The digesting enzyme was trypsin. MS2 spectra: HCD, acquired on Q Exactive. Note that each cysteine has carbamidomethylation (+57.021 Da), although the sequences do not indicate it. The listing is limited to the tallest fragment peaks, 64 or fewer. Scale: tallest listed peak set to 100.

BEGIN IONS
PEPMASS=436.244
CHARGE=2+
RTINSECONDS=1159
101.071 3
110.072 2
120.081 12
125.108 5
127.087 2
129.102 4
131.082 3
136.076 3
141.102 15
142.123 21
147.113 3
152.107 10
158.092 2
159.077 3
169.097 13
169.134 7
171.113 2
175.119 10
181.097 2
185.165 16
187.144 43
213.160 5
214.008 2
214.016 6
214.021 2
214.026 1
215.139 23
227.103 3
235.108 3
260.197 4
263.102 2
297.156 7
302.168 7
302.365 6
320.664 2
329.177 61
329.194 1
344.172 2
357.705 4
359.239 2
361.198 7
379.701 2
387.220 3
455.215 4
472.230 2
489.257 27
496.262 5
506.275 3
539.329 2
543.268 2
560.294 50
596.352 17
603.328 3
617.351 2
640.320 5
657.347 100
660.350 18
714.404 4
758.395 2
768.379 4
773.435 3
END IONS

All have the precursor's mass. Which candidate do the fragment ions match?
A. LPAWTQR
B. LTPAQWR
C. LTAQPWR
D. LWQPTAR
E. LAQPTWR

Choice B, LTPAQWR. b and y ions matched in the spectrum: 3 for A, 9 for B, 7 for C, 3 for D and 4 for E.

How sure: very high, 99%
Fragment matches: [(175.119, "y1"), (361.198, "y2"), (489.257, "y3"), (560.294, "y4"), (657.347, "y5"), (329.177, "y5++"), (758.395, "y6"), (379.701, "y6++"), (215.139, "b2"), (158.092, "y1-NH3"), (344.172, "y2-NH3"), (472.230, "y3-NH3"), (543.268, "y4-NH3"), (640.320, "y5-NH3"), (320.664, "y5-NH3++"), (187.144, "a2"), (141.102, "internal PA-CO"), (169.097, "internal PA"), (297.156, "internal PAQ"), (101.071, "imm(Q)")]